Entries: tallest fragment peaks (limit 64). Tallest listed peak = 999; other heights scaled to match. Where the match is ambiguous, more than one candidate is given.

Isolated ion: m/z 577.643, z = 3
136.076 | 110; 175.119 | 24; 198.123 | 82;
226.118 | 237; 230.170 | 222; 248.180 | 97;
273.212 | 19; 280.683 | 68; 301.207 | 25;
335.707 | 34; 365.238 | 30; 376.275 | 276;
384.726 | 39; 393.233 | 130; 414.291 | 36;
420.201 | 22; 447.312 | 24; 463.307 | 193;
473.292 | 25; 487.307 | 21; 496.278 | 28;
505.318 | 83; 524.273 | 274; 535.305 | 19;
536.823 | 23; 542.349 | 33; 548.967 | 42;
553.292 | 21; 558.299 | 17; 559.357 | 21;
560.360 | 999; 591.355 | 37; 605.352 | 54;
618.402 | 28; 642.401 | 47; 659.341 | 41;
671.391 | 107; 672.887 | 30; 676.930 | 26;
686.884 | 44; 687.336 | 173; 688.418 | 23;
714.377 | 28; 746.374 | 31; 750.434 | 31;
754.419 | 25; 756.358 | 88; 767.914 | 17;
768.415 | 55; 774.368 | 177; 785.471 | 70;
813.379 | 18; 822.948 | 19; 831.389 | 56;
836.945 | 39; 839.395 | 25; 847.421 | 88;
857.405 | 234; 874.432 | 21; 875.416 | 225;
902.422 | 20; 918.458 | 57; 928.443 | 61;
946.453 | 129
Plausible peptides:
* (+229.16)-YMYSTAPQPSK(+229.16) - 99%
Chemical formula: C73[13C]8H125N15[15N]2O22S
Calculated monoisotopic mass: 1729.9115 Da
Bond coverage: 10 of 10
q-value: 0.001
Protein match: [Pyruvate dehydrogenase (acetyl-transferring)] kinase, mitochondrial (Pdk, P91622)
Precursor neutral mass: 1729.907 Da
Order not shown by the fragments: none
Labelled peaks: 560.360: y3 | 376.275: y1 | 524.273: b2 | 226.118: int. PQ | 857.405: b5-H2O | 875.416: b5 | 230.170: intact tag | 463.307: y2 | 774.368: b4 | 687.336: b3 | 393.233: b1 | 946.453: b6 | 136.076: Y immonium | 671.391: y4-NH3 | 756.358: b4-H2O | 847.421: a5 | 198.123: int. PQ-CO | 785.471: y5 | 280.683: y3^2+ | 928.443: b6-H2O | 918.458: a6 | 659.341: a3 | 384.726: y5-NH3^2+ | 335.707: y4-H2O^2+ | 542.349: y3-H2O | 746.374: a4 | 365.238: a1 | 496.278: a2 | 688.418: y4

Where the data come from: The sample is from Drosophila melanogaster. Sample conditions: run type: fraction series; strain: w1118; material: thorax (skeletal muscle), male; mixed conditions: age 1 week and 8 weeks; fraction: 2. The digesting enzyme was trypsin. Instrument: Orbitrap Fusion (fragmentation by HCD).